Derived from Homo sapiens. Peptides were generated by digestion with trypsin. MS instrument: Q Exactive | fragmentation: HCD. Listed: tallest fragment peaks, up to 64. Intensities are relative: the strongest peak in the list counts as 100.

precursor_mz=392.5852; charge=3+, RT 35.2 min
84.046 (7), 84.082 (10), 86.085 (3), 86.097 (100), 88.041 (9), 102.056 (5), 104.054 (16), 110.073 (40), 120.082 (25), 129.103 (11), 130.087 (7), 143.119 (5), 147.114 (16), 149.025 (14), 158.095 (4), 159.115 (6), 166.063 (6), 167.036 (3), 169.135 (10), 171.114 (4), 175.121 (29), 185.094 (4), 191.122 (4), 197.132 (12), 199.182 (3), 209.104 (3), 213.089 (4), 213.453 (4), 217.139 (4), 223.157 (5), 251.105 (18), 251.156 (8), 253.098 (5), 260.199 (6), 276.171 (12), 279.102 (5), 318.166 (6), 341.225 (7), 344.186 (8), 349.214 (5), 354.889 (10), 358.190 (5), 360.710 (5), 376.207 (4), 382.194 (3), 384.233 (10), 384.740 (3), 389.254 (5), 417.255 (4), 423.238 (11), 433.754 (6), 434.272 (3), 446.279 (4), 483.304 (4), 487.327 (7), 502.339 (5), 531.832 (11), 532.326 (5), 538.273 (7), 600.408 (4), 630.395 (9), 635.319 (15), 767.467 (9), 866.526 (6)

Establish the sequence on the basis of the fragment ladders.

At charge 3+, a precursor m/z of 392.5852 gives a neutral mass of 1174.734 Da.

Series: y; read from: C-terminus; start: water plus a proton (19.018):
y1 175.121: +156.103 = R
y2 276.171: +101.050 = T
y3 389.254: +113.083 = L/I
y4 502.339: +113.085 = L/I
y5 630.395: +128.056 = Q
y6 767.467: +137.072 = H
y7 866.526: +99.059 = V
Delta (MH+ - last y): 309.22 = a gap that this step does not resolve

That gives {309.22}VHQLLTR; these steps do not settle the rest. Read L as L or I.

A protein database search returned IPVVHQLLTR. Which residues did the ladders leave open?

IPV accounts for the 309.22 gap (calc. 309.205).
Whole peptide: calculated 1174.719 Da, measured 1174.734.

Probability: 99%
Identified fragments: 84.046 is Q-NH3 immonium | 86.097 is L/I immonium | 110.073 is H immonium | 158.095 is y1-NH3 | 169.135 is int PV-CO | 175.121 is y1 | 197.132 is int PV | 276.171 is y2 | 354.889 is y9 3+ | 384.233 is y6 2+ | 389.254 is y3 | 483.304 is y8 2+ | 502.339 is y4 | 531.832 is y9 2+ | 630.395 is y5 | 767.467 is y6 | 866.526 is y7